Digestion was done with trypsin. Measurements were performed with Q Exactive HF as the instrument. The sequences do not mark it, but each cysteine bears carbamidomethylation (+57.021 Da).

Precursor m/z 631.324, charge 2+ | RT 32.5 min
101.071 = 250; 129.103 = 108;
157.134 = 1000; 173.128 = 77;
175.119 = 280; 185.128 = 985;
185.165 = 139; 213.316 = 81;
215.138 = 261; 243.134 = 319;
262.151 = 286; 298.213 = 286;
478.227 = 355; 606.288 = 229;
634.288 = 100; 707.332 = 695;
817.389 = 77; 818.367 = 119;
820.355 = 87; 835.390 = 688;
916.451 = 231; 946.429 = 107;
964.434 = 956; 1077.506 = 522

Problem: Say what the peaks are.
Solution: y1 +R (175.119); y2 +S (262.151); y4 +SE (478.227); y5 +Q (606.288); y6 +T (707.332); y7 +Q (835.390); y8 +E (964.434); b2 +AL (185.128); b3 +L (298.213); y7-NH3 (818.367); y8-H2O (946.429); a2 (157.134); internal LE-CO (215.138); internal LE (243.134); immonium Q (101.071)

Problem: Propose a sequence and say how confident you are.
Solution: ALLEQTQSESR (prob. 99%)

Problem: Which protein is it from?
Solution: Small ribosomal subunit protein bS1 (rpsA, A0A147FBD4, Microbacterium testaceum), residues 191 to 201; number of other genes with the same peptide: 2.

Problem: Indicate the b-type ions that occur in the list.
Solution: b2 and b3.